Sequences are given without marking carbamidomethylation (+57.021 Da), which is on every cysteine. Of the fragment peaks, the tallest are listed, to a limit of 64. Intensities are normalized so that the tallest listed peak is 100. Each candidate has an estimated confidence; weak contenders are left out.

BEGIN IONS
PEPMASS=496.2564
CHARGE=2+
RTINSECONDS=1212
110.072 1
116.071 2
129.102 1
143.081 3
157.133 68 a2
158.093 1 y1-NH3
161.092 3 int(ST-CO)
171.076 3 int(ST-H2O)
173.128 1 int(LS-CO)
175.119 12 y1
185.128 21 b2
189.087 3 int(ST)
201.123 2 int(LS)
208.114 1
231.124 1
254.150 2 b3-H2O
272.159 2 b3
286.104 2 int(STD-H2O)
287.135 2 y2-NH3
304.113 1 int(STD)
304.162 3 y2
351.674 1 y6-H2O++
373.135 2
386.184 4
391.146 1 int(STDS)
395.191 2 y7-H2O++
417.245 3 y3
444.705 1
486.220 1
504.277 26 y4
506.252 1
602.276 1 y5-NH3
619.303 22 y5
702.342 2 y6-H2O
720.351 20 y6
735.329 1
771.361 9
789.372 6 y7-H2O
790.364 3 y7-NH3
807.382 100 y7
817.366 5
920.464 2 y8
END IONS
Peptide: ALSTDSIER, probability 99%
Modified residues: none | Monoisotopic mass: 990.4982 Da | Matched intensity: 91% | Bond coverage: 8 of 8 | Protein match: [Pyruvate dehydrogenase (acetyl-transferring)] kinase isozyme 1, mitochondrial (PDK1, Q15118) | Position in protein: 391-399 | Observed mass: 990.498 Da | Order taken from the database: none

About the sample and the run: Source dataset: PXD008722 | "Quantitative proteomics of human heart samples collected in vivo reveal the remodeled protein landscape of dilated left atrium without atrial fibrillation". Sample: Homo sapiens. Sample details: material: right atrium biopsy; clinical group: mitral valve regurgitation; fraction: 1. Digestion of the proteins employed trypsin. Mass spectrometer Q Exactive, fragmentation HCD.